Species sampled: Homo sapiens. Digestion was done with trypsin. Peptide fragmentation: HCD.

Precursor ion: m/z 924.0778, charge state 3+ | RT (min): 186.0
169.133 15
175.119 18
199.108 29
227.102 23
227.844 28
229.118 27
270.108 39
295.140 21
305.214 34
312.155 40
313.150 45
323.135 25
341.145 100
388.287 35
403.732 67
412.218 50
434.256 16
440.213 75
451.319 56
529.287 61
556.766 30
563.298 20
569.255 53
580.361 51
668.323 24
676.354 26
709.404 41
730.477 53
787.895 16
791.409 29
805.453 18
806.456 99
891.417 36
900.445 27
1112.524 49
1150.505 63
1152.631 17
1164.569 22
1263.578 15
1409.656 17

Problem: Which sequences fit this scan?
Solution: [TMTpro]-EELDEDDIIS[Phospho]DPDSHFPAWR
Probability: 0.99
Also possible: none

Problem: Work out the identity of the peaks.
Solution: 1150.505 b7 | 529.287 y4 | 1112.524 y9 | 891.417 prec-H3PO4+++ | 305.214 cleaved tag | 556.766 y9++ | 791.409 b4 | 900.445 y7 | 676.354 y5 | 563.298 b2 | 175.119 y1 | 1409.656 y12-H3PO4 | 434.256 b1 | 1263.578 b8

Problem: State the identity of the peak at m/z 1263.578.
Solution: You are looking at b8 at m/z 1263.578, which corresponds to the first 8 residues (EELDEDDI), charge 1+.

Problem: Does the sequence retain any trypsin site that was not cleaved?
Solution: No, none.

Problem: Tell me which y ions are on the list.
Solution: y1, y4, y5, y7 and y9.